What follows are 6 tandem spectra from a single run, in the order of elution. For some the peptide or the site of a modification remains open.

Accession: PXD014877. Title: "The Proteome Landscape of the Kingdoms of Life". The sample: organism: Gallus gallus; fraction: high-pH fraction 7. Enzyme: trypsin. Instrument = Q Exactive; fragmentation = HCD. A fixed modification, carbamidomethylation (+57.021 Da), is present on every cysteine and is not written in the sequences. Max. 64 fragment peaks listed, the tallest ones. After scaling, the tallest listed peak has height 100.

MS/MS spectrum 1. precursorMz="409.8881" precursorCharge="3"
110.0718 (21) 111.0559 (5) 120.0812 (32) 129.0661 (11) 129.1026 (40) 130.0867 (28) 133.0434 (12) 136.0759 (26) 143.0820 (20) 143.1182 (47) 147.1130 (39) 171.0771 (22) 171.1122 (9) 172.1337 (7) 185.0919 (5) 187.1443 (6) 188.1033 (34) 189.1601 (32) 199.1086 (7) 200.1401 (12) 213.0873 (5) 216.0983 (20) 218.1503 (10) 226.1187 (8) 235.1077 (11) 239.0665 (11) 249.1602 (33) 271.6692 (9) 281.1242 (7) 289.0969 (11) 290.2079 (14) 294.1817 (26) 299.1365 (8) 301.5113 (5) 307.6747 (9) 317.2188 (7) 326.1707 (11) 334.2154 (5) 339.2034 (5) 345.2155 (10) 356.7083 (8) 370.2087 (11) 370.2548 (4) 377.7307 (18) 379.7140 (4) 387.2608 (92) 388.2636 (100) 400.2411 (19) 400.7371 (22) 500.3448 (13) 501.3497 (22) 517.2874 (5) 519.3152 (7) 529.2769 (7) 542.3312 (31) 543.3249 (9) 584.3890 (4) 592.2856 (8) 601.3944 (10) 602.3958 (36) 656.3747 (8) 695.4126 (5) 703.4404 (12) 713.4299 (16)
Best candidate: GLCGAIHTSIAK, 0.90
PTMs: only the fixed ones; Elemental formula: C52H90N16O16S; Monoisotopic mass: 1226.6441 Da; Source protein: ATP synthase subunit gamma (ATP5C1, A0A8V0XSQ1); Taxon: Gallus gallus
Annotation:
a(2): 143.1182
y(1)-H2O: 129.1026
y(1): 147.1130
y(1)-NH3: 130.0867
imm. H: 110.0718
imm. C(cam): 133.0434
y(2)-H2O: 200.1401
y(2): 218.1503
b(2): 171.1122
y(6): 656.3747
y(10) 2+: 529.2769
y(5): 519.3152

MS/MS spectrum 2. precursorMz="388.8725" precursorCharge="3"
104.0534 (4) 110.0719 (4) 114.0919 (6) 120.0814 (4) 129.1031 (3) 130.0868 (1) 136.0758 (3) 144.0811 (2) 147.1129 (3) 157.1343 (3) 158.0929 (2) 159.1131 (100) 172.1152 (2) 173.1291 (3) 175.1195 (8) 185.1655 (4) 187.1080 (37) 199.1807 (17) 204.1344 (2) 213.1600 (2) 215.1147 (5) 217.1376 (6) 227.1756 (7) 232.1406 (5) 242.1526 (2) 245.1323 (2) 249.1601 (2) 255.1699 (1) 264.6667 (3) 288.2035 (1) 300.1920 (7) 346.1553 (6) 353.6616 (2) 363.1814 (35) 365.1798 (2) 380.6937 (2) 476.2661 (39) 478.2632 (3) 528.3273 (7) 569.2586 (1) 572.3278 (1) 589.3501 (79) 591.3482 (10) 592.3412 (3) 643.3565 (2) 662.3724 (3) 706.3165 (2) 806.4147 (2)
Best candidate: IVVFHYSDGK, 0.90
PTMs: none; Elemental formula: C55H81N13O15; Monoisotopic mass: 1163.5975 Da; Source protein: DNA damage-binding protein 1 (DDB1, Q805F9); Taxon: Gallus gallus
Annotation:
y(2)-NH3: 187.1080
imm. F: 120.0814
a(2): 185.1655
imm. H: 110.0719
y(1)-H2O: 129.1031
imm. Y: 136.0758
y(1): 147.1129
y(6) 2+: 353.6616
y(6): 706.3165
y(2): 204.1344
b(2): 213.1600
y(5): 569.2586
y(1)-NH3: 130.0868

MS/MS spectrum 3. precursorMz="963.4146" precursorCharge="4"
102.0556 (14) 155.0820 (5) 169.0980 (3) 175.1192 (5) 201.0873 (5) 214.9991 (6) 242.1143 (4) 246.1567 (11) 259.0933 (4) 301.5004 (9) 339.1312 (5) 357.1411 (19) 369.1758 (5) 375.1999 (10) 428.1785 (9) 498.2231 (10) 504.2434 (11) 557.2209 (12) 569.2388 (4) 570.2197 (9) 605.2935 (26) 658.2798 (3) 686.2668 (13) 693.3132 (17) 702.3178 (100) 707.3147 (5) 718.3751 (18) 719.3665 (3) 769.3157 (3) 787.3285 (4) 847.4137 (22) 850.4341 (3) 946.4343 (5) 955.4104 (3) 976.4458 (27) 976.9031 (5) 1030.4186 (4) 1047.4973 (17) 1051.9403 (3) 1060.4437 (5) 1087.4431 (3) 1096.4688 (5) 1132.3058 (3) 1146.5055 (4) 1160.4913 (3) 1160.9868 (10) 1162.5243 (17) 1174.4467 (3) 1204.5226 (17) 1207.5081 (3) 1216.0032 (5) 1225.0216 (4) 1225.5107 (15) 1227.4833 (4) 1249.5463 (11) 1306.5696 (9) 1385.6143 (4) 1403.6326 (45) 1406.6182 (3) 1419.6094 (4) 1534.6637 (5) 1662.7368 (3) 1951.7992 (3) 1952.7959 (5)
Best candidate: SAEGNGAAEQNGSAPASGHGEAPAAEEPGSDAEELTEEAR, 0.90
PTMs: none; Elemental formula: C153H236N48O69; Monoisotopic mass: 3849.6434 Da; Source protein: Nucleolar RNA helicase 2 (LOC423693, A0A8V0ZTR5); Taxon: Gallus gallus
Annotation:
y(13) 2+: 702.3178
y(13): 1403.6326
y(5): 605.2935
y(7): 847.4137
internal PGSD: 357.1411
y(6): 718.3751
y(9): 1047.4973
y(13)-H2O 2+: 693.3132
y(10): 1162.5243
imm. E: 102.0556
internal PGSDAE: 557.2209
y(2): 246.1567
y(4): 504.2434
y(11): 1249.5463
y(3): 375.1999
internal PAAEE: 498.2231
internal PGSDA: 428.1785
y(12): 1306.5696
b(7)-NH3: 570.2197
y(1): 175.1192
internal PG: 155.0820
internal AE: 201.0873
internal EAPA: 369.1758
b(27)-NH3 2+: 1216.0032
b(14)-NH3: 1227.4833
internal PGS: 242.1143
b(7)-H2O: 569.2388
b(9): 787.3285
internal EE: 259.0933
y(13)-H2O: 1385.6143
b(8): 658.2798
internal AP: 169.0980
b(9)-H2O: 769.3157

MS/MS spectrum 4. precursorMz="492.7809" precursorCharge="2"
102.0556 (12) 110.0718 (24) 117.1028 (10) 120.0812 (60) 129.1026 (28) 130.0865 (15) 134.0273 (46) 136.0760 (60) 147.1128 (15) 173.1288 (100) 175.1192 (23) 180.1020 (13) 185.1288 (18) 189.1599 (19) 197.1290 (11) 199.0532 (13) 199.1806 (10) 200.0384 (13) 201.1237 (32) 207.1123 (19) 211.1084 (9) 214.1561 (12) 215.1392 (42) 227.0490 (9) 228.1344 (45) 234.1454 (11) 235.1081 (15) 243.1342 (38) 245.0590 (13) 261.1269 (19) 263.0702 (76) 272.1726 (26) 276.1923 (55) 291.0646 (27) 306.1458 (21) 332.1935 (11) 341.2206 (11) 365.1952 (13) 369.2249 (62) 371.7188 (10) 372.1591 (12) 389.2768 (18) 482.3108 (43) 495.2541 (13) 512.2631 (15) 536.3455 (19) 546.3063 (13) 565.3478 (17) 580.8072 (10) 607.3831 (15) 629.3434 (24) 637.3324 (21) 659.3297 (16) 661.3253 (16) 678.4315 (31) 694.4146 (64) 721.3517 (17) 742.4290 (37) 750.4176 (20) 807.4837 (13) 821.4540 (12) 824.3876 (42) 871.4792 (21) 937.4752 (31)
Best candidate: IELM[Oxidation]LPPR, 0.50; alternatively IEIM[Oxidation]LPPR, 0.50
Annotation, assuming the first:
y(3): 369.2249
y(4): 482.3108
a(2): 215.1392
b(2): 243.1342
y(6): 742.4290
y(6)-CH4SO: 678.4315
y(2): 272.1726
y(5): 629.3434
y(1): 175.1192
y(7): 871.4792
y(5)-CH4SO: 565.3478
imm. E: 102.0556
y(6) 2+: 371.7188

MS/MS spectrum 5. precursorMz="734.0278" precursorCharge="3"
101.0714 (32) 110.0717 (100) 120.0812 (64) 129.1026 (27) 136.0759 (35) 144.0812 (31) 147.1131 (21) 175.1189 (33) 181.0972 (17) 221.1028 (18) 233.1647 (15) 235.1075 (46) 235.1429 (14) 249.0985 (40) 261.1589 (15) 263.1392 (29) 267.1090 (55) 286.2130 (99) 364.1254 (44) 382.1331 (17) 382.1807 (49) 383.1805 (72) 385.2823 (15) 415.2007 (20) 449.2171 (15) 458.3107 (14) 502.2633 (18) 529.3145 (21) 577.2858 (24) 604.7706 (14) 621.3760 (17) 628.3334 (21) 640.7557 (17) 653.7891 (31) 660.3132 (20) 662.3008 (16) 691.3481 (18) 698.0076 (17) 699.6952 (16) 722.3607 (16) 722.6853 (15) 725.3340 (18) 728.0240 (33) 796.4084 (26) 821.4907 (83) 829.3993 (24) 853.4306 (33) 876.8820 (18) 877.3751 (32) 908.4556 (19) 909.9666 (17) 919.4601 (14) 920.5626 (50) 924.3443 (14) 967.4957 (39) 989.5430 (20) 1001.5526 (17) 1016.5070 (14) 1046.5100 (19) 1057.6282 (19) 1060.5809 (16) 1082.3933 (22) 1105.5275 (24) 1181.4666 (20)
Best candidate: EHDLNSSSDSAHVSLYGLLR, 0.99
PTMs: none; Elemental formula: C93H146N28O34; Monoisotopic mass: 2199.0556 Da; Source protein: Oxysterol-binding protein (OSBPL8, A0A8V0YMJ1); Taxon: Gallus gallus
Annotation:
imm. H: 110.0717
y(7): 821.4907
b(2): 267.1090
y(8): 920.5626
b(3)-H2O: 364.1254
b(2)-H2O: 249.0985
y(18) 2+: 967.4957
imm. Y: 136.0759
y(1): 175.1189
prec-H2O 3+: 728.0240
y(16) 2+: 853.4306
y(15) 2+: 796.4084
y(9) 2+: 529.3145
y(9): 1057.6282
b(12) 2+: 640.7557
b(3): 382.1331
y(17) 2+: 909.9666
y(5): 621.3760
y(4): 458.3107

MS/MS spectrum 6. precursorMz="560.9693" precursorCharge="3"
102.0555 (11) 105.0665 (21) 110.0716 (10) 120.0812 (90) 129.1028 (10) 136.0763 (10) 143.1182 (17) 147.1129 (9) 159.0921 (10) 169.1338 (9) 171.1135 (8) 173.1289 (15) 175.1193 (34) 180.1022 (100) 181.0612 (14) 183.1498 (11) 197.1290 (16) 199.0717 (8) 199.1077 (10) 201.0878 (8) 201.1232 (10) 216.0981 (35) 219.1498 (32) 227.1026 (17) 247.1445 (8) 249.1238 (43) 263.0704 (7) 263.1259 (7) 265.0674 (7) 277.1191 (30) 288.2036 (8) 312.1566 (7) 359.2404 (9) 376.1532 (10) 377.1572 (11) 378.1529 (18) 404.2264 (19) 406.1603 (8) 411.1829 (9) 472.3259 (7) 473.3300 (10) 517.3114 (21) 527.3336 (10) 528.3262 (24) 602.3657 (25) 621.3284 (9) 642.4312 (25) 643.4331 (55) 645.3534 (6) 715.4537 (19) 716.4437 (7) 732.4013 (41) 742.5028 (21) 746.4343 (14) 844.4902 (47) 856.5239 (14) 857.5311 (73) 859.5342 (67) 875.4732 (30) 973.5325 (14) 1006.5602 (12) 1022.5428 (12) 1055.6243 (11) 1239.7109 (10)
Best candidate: SQPEPSPILSQLTQR, 0.90
PTMs: none; Elemental formula: C72H121N21O25; Monoisotopic mass: 1679.8842 Da; Source protein: Ubiquitin associated protein 2 (UBAP2, A0A8V0YHU8); Taxon: Gallus gallus
Annotation:
y(6): 732.4013
b(2): 216.0981
y(1): 175.1193
y(4): 517.3114
y(3): 404.2264
imm. E: 102.0555
y(9): 1055.6243
y(11): 1239.7109
b(2)-NH3: 199.0717